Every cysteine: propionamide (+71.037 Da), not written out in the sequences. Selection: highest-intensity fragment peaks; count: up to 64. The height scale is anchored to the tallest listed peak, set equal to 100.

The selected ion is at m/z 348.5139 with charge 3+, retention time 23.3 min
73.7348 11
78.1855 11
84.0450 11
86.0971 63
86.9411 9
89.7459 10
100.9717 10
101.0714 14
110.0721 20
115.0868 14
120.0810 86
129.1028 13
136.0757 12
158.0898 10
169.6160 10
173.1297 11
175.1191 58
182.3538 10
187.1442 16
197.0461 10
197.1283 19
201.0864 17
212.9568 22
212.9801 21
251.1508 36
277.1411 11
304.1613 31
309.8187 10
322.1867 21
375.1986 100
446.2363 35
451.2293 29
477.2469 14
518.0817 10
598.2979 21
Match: LHAEFAAER
Estimated confidence: 0.99
Theoretical neutral mass: 1042.5196 Da
Bond coverage: 7 of 8
Species: Bos taurus
Residues whose order the peaks leave open: L1-H2
Assignments: 375.1986 is y3+; 120.0810 is Imm-F; 86.0971 is Imm-L/I; 175.1191 is y1+; 251.1508 is b2+; 446.2363 is y4+; 304.1613 is y2+; 451.2293 is b4+; 598.2979 is b5+; 322.1867 is b3+; 110.0721 is Imm-H; 201.0864 is internal-AE; 84.0450 is Imm-E-H2O; 158.0898 is y1-NH3+

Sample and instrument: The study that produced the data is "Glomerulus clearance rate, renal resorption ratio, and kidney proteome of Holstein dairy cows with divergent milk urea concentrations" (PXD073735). This sample is of Bos taurus origin. Experimental condition: strain: German Holstein; material: kidney cortex and medulla; medium: total mixed ration, 15% crude protein. Peptides were produced with trypsin as the protease. MS/MS acquired on Q Exactive HF.